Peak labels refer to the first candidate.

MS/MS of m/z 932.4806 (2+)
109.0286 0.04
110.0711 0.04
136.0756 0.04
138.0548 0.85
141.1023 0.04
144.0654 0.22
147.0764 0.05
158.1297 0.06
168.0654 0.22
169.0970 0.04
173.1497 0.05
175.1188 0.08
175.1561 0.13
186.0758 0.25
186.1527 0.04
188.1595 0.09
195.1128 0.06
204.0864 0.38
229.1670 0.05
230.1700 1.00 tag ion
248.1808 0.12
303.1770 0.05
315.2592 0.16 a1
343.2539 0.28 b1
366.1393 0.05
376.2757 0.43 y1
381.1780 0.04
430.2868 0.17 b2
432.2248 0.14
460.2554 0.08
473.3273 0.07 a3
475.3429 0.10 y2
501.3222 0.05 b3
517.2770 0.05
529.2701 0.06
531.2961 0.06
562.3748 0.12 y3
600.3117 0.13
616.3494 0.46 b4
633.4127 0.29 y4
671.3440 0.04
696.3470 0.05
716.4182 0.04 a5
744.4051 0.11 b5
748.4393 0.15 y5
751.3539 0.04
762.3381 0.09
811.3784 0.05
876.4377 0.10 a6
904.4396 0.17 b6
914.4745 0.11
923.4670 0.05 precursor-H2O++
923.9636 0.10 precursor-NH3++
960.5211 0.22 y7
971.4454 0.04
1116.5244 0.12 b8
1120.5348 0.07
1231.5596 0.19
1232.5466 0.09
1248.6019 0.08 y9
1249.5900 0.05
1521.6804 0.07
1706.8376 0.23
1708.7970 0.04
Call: [+229.1629]-LSADQC[+57.0215]PDDASVK[+229.1629]
How sure: high, 99%
Competing matches: none
Theoretical neutral mass: 1862.9450 Da | Mass error: +0.9 ppm | Bond coverage: 11 of 12 | Observed mass: 1862.947 Da | Specificity: one end was not made by the enzyme

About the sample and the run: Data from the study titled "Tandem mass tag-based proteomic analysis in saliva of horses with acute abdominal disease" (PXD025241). Sample source (organism): Equus caballus. The sample: material: saliva; mixed conditions: acute abdominal disease and healthy horses with pooled internal standard. Peptides were generated by digestion with trypsin. The instrument in this experiment was Q Exactive Plus.